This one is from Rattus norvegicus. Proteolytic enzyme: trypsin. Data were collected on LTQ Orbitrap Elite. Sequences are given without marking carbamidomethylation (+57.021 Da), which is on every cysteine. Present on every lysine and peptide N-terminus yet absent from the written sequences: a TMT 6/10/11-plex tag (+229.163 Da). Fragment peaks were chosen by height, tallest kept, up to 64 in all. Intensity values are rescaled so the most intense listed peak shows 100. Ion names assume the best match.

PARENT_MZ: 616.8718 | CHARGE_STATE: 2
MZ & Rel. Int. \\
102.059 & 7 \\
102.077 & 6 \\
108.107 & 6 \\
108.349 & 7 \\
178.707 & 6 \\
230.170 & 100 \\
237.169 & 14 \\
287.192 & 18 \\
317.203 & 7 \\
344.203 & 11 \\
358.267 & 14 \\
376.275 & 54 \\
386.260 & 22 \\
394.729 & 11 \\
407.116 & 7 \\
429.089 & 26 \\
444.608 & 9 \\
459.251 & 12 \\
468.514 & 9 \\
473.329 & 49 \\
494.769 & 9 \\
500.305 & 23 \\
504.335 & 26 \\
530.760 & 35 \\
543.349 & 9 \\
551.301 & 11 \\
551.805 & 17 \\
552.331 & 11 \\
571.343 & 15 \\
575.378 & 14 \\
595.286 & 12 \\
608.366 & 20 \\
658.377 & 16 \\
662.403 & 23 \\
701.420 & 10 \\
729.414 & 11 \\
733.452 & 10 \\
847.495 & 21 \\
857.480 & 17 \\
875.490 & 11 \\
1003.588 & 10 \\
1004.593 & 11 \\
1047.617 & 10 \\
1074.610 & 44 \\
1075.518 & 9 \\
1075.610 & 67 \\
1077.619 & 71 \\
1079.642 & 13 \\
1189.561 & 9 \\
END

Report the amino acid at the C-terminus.
K, that is, lysine.

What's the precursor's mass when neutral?
Result 1231.729 Da; calc: (m/z − 1.00728) × 2.

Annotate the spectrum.
y1+ at 376.275, y2+ at 504.335, y3+ at 575.378, y4+ at 662.403, y5+ at 733.452, y6+ at 847.495, b1+ at 287.192, b2+ at 386.260, b3+ at 500.305, b4+ at 571.343, b5+ at 658.377, b6+ at 729.414, b7+ at 857.480, a2+ at 358.267, a4+ at 543.349, a6+ at 701.420, prec-NH3++ at 608.366, cleaved tag at 230.170

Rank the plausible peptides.
* GVNASAQK [0.99]

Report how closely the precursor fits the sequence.
That is an error of 0.0 ppm, since the calculated m/z is 616.8718.

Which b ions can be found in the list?
b1, b2, b3, b4, b5, b6 and b7.

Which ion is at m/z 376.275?
The peak at m/z 376.275 is the ion y1+, which here means the last residue (K), charge 1+.